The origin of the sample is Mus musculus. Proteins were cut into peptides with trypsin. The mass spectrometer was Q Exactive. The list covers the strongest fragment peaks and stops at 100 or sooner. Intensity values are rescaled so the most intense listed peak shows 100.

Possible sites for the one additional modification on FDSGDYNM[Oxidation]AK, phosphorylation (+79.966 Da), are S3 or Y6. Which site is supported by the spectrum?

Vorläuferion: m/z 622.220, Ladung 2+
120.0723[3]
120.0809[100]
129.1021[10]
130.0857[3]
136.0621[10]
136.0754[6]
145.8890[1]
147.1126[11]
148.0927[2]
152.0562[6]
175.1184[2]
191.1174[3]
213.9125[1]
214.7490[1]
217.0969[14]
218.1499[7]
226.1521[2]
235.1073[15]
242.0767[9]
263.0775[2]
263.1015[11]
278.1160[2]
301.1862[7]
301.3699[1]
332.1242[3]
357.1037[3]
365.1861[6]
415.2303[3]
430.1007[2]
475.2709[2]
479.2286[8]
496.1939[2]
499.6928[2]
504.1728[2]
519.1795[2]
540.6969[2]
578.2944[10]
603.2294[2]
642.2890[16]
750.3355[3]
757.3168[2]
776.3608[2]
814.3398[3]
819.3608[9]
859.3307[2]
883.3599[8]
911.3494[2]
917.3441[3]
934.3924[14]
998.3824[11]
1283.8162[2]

A modification at S3 accounts for y5 at 642.2890, y6 at 757.3168 and y7 at 814.3398, whereas one at Y6 does not. Answer: S3 (FDS[Phospho]GDYNM[Oxidation]AK).

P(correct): 99%
Assigned peaks:
ion	m/z
immonium F	120.0809
y1-H2O	129.1021
y1-NH3	130.0857
immonium Y	136.0754
y1	147.1126
y2	218.1499
a2	235.1073
b2	263.1015
internal-YN	278.1160
y3-CH4SO	301.1862
b3-H3PO4	332.1242
y3	365.1861
y4-CH4SO	415.2303
b3	430.1007
y4	479.2286
y9-H3PO4++	499.6928
b5-H3PO4	504.1728
y5-CH4SO	578.2944
y5	642.2890
y6	757.3168
y7	814.3398
y8-H3PO4	883.3599
y8-CH4SO	917.3441
y9-H3PO4	998.3824